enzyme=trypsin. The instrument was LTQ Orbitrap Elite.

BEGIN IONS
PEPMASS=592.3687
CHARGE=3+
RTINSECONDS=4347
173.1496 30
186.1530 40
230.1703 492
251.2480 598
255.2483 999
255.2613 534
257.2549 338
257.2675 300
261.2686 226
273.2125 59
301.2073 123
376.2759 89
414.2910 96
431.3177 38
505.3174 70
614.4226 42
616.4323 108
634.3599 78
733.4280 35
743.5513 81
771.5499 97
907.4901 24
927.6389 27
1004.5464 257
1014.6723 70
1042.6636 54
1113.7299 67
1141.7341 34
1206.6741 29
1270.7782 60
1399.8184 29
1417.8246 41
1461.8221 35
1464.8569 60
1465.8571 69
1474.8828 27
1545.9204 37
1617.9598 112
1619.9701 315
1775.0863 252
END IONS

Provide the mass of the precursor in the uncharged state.
1774.084 Da [(m/z − 1.00728) × 3].

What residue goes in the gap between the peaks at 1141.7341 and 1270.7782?
Delta = 129.0441; match: glutamate (E) (residue mass 129.0426).

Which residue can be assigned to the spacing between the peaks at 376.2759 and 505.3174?
The peaks are 129.0415 apart, matching glutamate (E) with residue mass 129.0426.

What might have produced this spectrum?
#1 (+229.16)-ALK(+229.16)PSSVEEK(+229.16), 99%

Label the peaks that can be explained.
- 230.1703: intact tag
- 273.2125: a1
- 301.2073: b1
- 376.2759: y1
- 414.2910: b2
- 505.3174: y2
- 634.3599: y3
- 733.4280: y4
- 743.5513: a3
- 771.5499: b3
- 907.4901: y6
- 1004.5464: y7
- 1014.6723: a6
- 1042.6636: b6
- 1141.7341: b7
- 1270.7782: b8
- 1399.8184: b9
- 1474.8828: y9
- 1775.0863: precursor

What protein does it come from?
N-alpha-acetyltransferase 15, NatA auxiliary subunit (A0A3Q2C6J7), residues 267 to 276.

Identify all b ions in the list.
b1, b2, b3, b6, b7, b8 and b9.

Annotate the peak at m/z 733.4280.
At m/z 733.4280: y4, corresponding to the last 4 residues (VEEK), charge 1+.

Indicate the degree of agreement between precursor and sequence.
Calc. m/z 592.3676, error +1.9 ppm.